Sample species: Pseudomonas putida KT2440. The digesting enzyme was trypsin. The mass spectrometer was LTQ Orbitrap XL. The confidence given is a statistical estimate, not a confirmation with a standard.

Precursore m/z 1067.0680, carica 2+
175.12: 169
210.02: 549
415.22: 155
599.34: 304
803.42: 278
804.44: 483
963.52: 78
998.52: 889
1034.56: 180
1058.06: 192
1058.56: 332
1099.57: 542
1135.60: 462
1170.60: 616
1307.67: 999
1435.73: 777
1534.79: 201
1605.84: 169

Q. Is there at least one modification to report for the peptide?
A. No modifications to list.

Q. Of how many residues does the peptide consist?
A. The peptide has 19 residues.

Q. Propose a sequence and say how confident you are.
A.
1) AITELAVQHATPEQLNELR	almost certain, 99%

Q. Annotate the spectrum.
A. 1307.67 y11; 998.52 y8; 1435.73 y12; 1170.60 y10; 1099.57 y9; 1135.60 b11; 1058.56 parent-NH3++; 599.34 b6; 803.42 y14++; 1534.79 y13; 1058.06 parent-H2O++; 1034.56 b10; 1605.84 y14; 175.12 y1; 415.22 b4; 963.52 b9